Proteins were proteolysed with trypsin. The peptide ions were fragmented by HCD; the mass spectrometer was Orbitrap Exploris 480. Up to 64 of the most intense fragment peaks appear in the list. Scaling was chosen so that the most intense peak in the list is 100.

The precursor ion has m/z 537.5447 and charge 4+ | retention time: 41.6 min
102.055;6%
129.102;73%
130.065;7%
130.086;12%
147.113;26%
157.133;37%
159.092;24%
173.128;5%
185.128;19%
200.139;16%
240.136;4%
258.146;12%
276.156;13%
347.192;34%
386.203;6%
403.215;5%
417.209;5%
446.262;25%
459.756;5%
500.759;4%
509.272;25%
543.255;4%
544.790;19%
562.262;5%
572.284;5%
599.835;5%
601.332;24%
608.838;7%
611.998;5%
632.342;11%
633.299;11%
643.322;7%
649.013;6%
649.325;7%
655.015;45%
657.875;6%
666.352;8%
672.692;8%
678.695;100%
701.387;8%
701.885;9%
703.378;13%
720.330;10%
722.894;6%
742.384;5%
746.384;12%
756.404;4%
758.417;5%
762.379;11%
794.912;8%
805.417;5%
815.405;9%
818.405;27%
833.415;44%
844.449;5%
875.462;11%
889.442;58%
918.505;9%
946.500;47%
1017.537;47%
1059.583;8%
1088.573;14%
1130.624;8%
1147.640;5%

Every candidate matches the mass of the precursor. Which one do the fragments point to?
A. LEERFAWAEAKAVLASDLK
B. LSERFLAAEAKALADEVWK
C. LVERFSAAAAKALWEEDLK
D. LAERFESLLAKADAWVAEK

LAERFESLLAKADAWVAEK, labeled D. Looking at matched b and y ions, we get 6 for A, 9 for B, 4 for C and 27 for D.

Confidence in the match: 99%
Explained peaks: 678.695: y18+++ | 129.102: y1-H2O | 889.442: y8 | 1017.537: y9 | 946.500: b8 | 655.015: y17+++ | 833.415: b7 | 157.133: a2 | 347.192: y3 | 818.405: y7 | 147.113: y1 | 446.262: y4 | 509.272: y9++ | 159.092: W immonium | 601.332: y11++ | 544.790: y10++ | 185.128: b2 | 200.139: int(AK) | 1088.573: y10 | 276.156: y2 | 703.378: y6 | 258.146: y2-H2O | 746.384: b6 | 130.086: y1-NH3 | 632.342: y5 | 815.405: b7-H2O | 918.505: a8 | 701.885: y13++ isotope | 1130.624: b10 | 701.387: y13++ | 1059.583: b9 | 657.875: y12++ | 386.203: int(AKAD) | 102.055: E immonium | 722.894: b13++ | 562.262: int(ERFE) | 417.209: b7++ | 805.417: a7 | 611.998: y16+++ | 758.417: b14++ | 500.759: y9-NH3++